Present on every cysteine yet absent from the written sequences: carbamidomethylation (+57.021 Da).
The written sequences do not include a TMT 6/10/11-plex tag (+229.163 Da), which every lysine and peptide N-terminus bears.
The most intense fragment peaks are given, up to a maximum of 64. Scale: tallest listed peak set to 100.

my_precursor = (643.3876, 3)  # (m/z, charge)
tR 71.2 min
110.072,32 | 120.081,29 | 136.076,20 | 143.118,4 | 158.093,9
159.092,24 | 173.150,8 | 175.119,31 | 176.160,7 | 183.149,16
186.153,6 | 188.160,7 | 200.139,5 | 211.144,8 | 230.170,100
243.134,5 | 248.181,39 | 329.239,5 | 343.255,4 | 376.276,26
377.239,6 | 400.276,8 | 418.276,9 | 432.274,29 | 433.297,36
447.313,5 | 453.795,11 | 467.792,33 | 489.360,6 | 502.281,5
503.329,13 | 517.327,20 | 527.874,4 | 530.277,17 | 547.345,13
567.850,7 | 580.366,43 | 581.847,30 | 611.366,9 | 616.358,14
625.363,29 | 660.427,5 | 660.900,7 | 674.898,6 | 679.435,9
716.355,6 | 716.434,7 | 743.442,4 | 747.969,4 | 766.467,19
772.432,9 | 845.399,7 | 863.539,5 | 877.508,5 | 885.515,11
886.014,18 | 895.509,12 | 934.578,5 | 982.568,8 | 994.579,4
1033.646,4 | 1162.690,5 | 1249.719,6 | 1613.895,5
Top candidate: FKEAVESVFGK (confidence 99%)
Modified residues: only the fixed ones
Precursor mass error: +1.2 ppm
Bond coverage: 9 of 10
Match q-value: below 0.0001
Order not shown by the fragments: K2-E3
Fragment assignments:
y1+: 376.276
y2+: 433.297
y3+: 580.366
y4+: 679.435
y5+: 766.467
y6+: 895.509
y7+: 994.579
b1+: 377.239
b3+: 863.539
b3++: 432.274
b4+: 934.578
b4++: 467.792
b5+: 1033.646
b5++: 517.327
b6+: 1162.690
b6++: 581.847
b7+: 1249.719
b7++: 625.363
b8++: 674.898
b7-H2O++: 616.358
immonium F: 120.081
whole tag: 230.170

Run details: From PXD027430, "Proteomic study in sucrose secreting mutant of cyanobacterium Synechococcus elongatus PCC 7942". Origin (species): Synechococcus elongatus PCC 7942 = FACHB-805. Enzyme used for proteolysis: trypsin. Run on Q Exactive HF.